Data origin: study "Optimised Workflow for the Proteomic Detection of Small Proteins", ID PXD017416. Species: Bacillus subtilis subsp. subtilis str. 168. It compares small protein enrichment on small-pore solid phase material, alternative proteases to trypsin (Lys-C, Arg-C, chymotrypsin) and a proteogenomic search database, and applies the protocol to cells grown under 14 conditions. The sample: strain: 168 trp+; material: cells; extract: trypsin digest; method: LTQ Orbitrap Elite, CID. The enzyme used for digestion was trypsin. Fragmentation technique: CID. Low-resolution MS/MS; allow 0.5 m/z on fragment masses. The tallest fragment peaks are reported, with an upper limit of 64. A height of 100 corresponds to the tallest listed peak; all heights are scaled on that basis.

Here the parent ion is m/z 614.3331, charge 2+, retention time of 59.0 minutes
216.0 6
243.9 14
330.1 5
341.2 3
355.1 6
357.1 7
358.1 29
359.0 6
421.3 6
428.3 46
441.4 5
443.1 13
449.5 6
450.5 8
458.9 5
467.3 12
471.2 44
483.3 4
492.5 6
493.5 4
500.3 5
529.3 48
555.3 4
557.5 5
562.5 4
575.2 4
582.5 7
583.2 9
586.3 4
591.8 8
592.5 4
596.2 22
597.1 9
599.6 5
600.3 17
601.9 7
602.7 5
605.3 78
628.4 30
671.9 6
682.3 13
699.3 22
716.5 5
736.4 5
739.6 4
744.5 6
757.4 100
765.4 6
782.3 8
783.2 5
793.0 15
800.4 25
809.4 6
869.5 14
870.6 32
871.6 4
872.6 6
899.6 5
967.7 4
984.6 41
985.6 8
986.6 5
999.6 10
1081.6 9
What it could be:
#1 [Carbamidomethyl]-GENIEVTPALK, uncertain
#2 GE[Carbamidomethyl]NIEVTPALK, outside chance
Same sequence; the site is what is uncertain.
Neutral mass: 1226.652 Da
Annotated peaks (first sequence):
757.4,y7
605.3,p-H2O^2
529.3,y5
428.3,y4
471.2,b4
984.6,y9
870.6,y8
628.4,y6
358.1,b3
800.4,b7
699.3,b6
600.3,b5
243.9,b2
682.3,b6-NH3
583.2,b5-NH3
1081.6,b10
985.6,y9 13C
359.0,b3 13C
216.0,a2
330.1,a3
557.5,y10^2
871.6,y8 13C
341.2,b3-NH3